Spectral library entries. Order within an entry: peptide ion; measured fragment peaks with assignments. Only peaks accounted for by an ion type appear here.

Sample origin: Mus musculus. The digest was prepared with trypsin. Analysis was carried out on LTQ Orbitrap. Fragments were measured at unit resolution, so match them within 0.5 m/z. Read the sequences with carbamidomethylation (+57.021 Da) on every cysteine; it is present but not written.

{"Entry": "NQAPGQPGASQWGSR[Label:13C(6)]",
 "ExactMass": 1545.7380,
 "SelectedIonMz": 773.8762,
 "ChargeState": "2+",
 "peaks": [[226.09, 3.3, "b2-NH3"], [243.15, 5.2, "b2"], [314.24, 17.1, "b3"], [511.46, 4.7, "y4"], [579.39, 10.9, "b6-NH3"], [596.36, 23.4, "b6"], [617.35, 46.6, "y12^2"], [639.48, 4.2, "y5"], [652.95, 52.1, "y13^2"], [726.51, 10.1, "y6"], [764.79, 15.9, "precursor-H2O^2"], [804.43, 3.8, "b9-NH3"], [821.45, 4.1, "b9"], [854.54, 2.8, "y8"], [951.49, 100.0, "y9"], [952.54, 2.8, "y9 13C"], [1036.54, 4.2, "b11"], [1079.65, 4.2, "y10"], [1136.55, 3.1, "y11"], [1233.62, 97.7, "y12"], [1234.75, 3.9, "y12 13C"], [1304.86, 14.4, "y13"]]}
Reliability: secure

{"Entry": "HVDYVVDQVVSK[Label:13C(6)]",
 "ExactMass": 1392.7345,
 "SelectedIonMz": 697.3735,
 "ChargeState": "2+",
 "peaks": [[209.11, 7.0, "a2"], [237.19, 17.2, "b2"], [334.28, 14.8, "b3-H2O"], [352.36, 10.2, "b3"], [515.23, 11.0, "b4"], [528.32, 5.8, "b9^2"], [566.48, 15.8, "y5"], [614.40, 18.6, "b5"], [664.39, 5.9, "y6-NH3"], [681.53, 15.1, "y6"], [713.49, 15.3, "b6"], [780.54, 17.2, "y7"], [828.46, 24.9, "b7"], [829.60, 5.6, "b7 13C"], [879.54, 11.6, "y8"], [1042.73, 22.2, "y9"], [1055.65, 19.3, "b9"], [1154.52, 33.8, "b10"], [1157.65, 100.0, "y10"], [1256.71, 20.8, "y11"]]}
Reliability: secure

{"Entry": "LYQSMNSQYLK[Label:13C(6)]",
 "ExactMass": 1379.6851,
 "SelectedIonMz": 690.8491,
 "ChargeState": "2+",
 "peaks": [[405.35, 8.4, "b3"], [429.44, 18.2, "y3"], [474.43, 11.3, "b4-H2O"], [552.79, 63.6, "y9^2"], [557.29, 13.4, "y4"], [623.19, 8.3, "b5"], [644.48, 17.7, "y5"], [682.19, 100.0, "precursor-H2O^2"], [758.56, 48.5, "y6"], [889.50, 18.5, "y7"], [976.54, 91.2, "y8"], [1104.58, 26.6, "y9"], [1115.45, 6.9, "b9"], [1228.49, 20.8, "b10"]]}
Reliability: secure

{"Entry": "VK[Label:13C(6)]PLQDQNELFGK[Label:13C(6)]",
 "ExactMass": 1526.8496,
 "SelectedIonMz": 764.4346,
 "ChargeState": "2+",
 "peaks": [[647.81, 100.0, "y11^2"], [956.15, 13.0, "y8"], [1084.21, 18.5, "y9"], [1294.58, 55.0, "y11"], [1295.60, 6.1, "y11 13C"], [1318.62, 7.1, "b11"]]}
Reliability: secure

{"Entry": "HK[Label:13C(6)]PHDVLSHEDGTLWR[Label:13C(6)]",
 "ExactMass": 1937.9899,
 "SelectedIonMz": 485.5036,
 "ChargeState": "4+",
 "peaks": [[181.23, 8.0, "y1"], [253.60, 32.9, "b4^2"], [311.19, 22.7, "b5^2"], [353.41, 24.8, "b9^3"], [360.85, 24.0, "b6^2"], [367.23, 32.9, "y2"], [369.27, 7.9, "b3"], [396.36, 65.3, "b10^3"], [417.39, 6.5, "b7^2"], [434.79, 100.0, "b11^3"], [460.80, 26.4, "b8^2"], [463.38, 7.0, "y3-NH3"], [480.44, 11.3, "y3"], [506.50, 8.3, "b4"], [510.52, 11.1, "y8^2"], [524.53, 8.1, "y13^3"], [529.25, 41.3, "b9^2"], [553.75, 8.5, "y9^2"], [556.82, 13.6, "y14^3"], [581.47, 11.0, "y4"], [610.57, 24.1, "y10^2"], [638.47, 35.5, "y5"], [639.41, 10.2, "y5 13C"], [660.07, 31.9, "y11^2"], [717.38, 21.7, "y12^2"], [735.42, 6.8, "y6-H2O"], [753.41, 38.9, "y6"], [754.52, 10.1, "y6 13C"], [787.20, 9.6, "b14^2"], [864.42, 6.7, "y7-H2O"], [882.65, 10.0, "y7"]]}
Reliability: secure